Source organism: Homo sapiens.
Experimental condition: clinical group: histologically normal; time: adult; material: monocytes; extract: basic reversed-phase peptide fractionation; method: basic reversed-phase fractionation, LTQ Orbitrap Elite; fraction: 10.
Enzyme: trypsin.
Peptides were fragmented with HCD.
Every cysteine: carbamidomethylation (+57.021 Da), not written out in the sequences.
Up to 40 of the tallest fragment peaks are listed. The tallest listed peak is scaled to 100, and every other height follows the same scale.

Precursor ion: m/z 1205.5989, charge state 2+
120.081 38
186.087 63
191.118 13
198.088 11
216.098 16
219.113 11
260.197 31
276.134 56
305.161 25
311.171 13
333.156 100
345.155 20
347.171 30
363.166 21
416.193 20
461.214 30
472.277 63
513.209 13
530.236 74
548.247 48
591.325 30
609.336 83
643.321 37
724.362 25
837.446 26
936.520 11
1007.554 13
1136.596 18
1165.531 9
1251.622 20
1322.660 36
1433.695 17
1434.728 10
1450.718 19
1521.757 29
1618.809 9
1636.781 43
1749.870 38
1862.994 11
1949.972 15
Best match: [Carbamyl]-AAFQSLLDAQADEAVLDHPDLK
Match probability: 99%
Mods: carbamylation on the N-terminus; Formula: C105H164N28O37; Precursor mass error: +0.8 ppm; Bonds covered: 18 of 21; Protein: COMM domain-containing protein 3 (COMMD3, Q9UBI1); Precursor neutral mass: 2409.183 Da; Order not shown by the fragments: A1-A2, P19-D20, L21-K22
Peak annotations: y2 +LK = 260.197, y4 +PD = 472.277, y5 +H = 609.336, y6 +D = 724.362, y7 +L = 837.446, y8 +V = 936.520, y9 +A = 1007.554, y10 +E = 1136.596, y11 +D = 1251.622, y12 +A = 1322.660, y13 +Q = 1450.718, y14 +A = 1521.757, y15 +D = 1636.781, y16 +L = 1749.870, y18 +SL = 1949.972, b2 +[Carbamyl]-AA = 186.087, b3 +F = 333.156, b4 +Q = 461.214, b5 +S = 548.247, y5-H2O = 591.325, y13-NH3 = 1433.695, b5-H2O = 530.236, b6-H2O = 643.321, a3 = 305.161, AF-CO internal = 191.118, QS-H2O internal = 198.088, QS internal = 216.098, AF internal = 219.113, FQ internal = 276.134, FQS-H2O internal = 345.155, AFQ internal = 347.171, FQS internal = 363.166, F immonium = 120.081